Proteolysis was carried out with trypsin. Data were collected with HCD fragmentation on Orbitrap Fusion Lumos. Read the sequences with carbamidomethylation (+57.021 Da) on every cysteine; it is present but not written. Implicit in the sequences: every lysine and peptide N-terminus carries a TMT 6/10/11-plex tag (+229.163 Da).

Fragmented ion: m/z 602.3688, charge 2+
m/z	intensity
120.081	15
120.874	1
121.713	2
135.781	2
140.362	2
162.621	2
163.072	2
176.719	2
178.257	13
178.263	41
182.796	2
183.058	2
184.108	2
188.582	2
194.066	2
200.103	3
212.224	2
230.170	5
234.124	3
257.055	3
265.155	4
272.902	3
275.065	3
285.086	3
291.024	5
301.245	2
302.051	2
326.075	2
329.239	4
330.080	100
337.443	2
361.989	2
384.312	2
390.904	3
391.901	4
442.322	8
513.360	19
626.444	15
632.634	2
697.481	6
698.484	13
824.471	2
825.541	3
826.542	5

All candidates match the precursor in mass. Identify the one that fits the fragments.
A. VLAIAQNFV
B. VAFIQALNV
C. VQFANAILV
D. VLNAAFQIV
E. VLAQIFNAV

The peptide is VLAIAQNFV (A). Matched b and y ions per candidate: 7 for A, 1 for B, 1 for C, 2 for D and 3 for E.

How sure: almost certain
What each peak is:
* 120.08 = F immonium
* 230.17 = intact tag
* 265.16 = y2
* 301.25 = a1
* 329.24 = b1
* 442.32 = b2
* 513.36 = b3
* 626.44 = b4
* 697.48 = b5
* 825.54 = b6